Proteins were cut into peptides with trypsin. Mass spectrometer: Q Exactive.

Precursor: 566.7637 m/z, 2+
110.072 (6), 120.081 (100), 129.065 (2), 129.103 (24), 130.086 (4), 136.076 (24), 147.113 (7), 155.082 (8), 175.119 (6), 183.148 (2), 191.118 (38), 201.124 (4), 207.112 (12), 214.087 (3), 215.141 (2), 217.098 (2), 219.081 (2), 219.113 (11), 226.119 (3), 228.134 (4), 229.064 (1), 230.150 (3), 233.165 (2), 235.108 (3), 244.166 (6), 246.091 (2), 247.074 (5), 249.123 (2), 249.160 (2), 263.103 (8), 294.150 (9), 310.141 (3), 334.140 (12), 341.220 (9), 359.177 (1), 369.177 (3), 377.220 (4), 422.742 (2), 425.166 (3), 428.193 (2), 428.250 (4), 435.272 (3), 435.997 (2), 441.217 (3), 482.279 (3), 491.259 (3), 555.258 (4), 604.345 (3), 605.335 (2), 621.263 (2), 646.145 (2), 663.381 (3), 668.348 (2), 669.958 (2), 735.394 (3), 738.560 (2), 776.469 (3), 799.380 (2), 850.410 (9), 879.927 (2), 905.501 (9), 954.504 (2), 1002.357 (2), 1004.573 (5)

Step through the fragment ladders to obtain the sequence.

The neutral mass of the precursor (m/z 566.7637, 2+) is 1131.513 Da.

Reading the y ions from the C-terminus, with water plus a proton (19.018) as the start:
y1 147.113: +128.095 = K
y2 294.150: +147.037 = M(+15.99)
y3 441.217: +147.067 = F
y4 555.258: +114.041 = N
y5 668.348: +113.090 = L/I
y6 799.380: +131.032 = M
Going from the last y ion to the whole peptide (MH+): 333.14 = a gap that could be F + W

b series, N-terminal residue first, counted from a proton (1.007):
b2 219.113: +218.106 = a gap that could be A + F
b3 334.140: +115.027 = D

Together the steps give [gap 218.106]DMLNFM(ox)K, with each open stretch written as its mass. Mass does not tell L from I, so L stands for either.

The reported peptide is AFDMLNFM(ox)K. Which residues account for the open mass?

- AF: calculated 218.106, observed 218.106
Calculated mass 1131.509 Da; observed 1131.513 Da.

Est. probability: 99%
Fragment annotation:
120.08: imm. F
129.10: y1-H2O
130.09: y1-NH3
147.11: y1
191.12: a2
219.08: internal DM-CO
219.11: b2
228.13: internal LN
230.15: y2-CH4SO
235.11: internal FD-CO
247.07: internal DM
263.10: internal FD
294.15: y2
334.14: b3
359.18: internal MLN
377.22: y3-CH4SO
441.22: y3
491.26: y4-CH4SO
555.26: y4
604.35: y5-CH4SO
668.35: y5
799.38: y6
850.41: y7-CH4SO
Another precursor seems to contribute: KVEIIDFLR, 2+, precursor 566.84. Ions: y1 175.12, y3 435.27, y5 663.38, y6 776.47, y8 1004.57